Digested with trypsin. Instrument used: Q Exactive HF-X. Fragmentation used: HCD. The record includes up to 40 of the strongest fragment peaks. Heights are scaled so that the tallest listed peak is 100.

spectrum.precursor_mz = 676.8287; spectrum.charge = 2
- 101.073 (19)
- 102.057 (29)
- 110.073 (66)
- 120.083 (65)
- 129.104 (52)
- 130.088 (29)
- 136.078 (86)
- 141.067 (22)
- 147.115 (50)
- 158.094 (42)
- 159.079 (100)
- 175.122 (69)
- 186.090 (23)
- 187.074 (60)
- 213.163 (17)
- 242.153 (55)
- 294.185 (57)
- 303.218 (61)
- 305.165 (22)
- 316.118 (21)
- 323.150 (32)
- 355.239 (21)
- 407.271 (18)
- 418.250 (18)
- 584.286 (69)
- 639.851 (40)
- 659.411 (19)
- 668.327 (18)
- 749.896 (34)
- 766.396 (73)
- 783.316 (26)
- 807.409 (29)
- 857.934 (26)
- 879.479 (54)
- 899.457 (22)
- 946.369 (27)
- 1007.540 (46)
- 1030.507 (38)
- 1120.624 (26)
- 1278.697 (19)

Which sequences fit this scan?
NAHMDDVYLFK - 0.99

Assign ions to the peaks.
110.073 -> immonium H, 120.083 -> immonium F, 129.104 -> y(1)-H2O, 130.088 -> y(1)-NH3, 136.078 -> immonium Y, 147.115 -> y(1), 158.094 -> a(2), 186.090 -> b(2), 294.185 -> y(2), 323.150 -> b(3), 407.271 -> y(3), 584.286 -> y(9)++, 783.316 -> b(7), 899.457 -> y(7), 1030.507 -> y(8)

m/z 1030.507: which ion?
The peak at m/z 1030.507 comes from y(8), that is, the last 8 residues (MDDVYLFK), charge 1+.